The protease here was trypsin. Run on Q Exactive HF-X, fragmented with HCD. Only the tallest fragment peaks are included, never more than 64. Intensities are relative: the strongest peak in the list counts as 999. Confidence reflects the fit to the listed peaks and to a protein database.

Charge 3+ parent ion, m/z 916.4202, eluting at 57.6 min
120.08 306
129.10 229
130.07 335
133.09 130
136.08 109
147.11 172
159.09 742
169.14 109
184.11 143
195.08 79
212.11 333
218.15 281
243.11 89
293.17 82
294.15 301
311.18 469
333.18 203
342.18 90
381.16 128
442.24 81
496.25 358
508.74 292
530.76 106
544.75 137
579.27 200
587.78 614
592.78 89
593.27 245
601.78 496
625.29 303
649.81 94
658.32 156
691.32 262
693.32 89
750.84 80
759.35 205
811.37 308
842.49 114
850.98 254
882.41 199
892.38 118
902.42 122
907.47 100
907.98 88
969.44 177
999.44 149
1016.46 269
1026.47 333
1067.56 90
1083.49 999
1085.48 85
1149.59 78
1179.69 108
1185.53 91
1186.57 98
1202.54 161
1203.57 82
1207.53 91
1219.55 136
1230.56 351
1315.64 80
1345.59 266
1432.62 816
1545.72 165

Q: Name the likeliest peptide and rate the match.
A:
1. DPVNGHAPNNWLSDFGGSAWEYDAK, 0.99

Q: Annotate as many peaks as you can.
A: 120.08 is immonium F; 129.10 is y1-H2O; 136.08 is immonium Y; 147.11 is y1; 159.09 is immonium W; 184.11 is internal-PN-CO; 195.08 is b2-H2O; 212.11 is internal-PN; 218.15 is y2; 294.15 is b3-H2O; 311.18 is internal-PVN; 333.18 is y3; 496.25 is y4; 508.74 is b10^2; 593.27 is b11-NH3^2; 601.78 is b11^2; 625.29 is y5; 649.81 is b12-NH3^2; 658.32 is b12^2; 691.32 is b7; 750.84 is b14-NH3^2; 759.35 is b14^2; 811.37 is y6; 882.41 is y7; 902.42 is b9; 969.44 is y8; 999.44 is b10-NH3; 1016.46 is b10; 1026.47 is y9; 1083.49 is y10; 1185.53 is b11-NH3; 1202.54 is b11; 1230.56 is y11; 1315.64 is b12; 1345.59 is y12; 1432.62 is y13; 1545.72 is y14

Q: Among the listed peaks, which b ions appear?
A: b7, b9, b10, b11, b12 and b14.

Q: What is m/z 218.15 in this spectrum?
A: m/z 218.15: y2, the last 2 residues (AK), charge 1+.

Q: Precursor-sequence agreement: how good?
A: The computed m/z is 916.4089; the error is therefore +12.4 ppm.

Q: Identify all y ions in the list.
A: y1, y2, y3, y4, y5, y6, y7, y8, y9, y10, y11, y12, y13 and y14.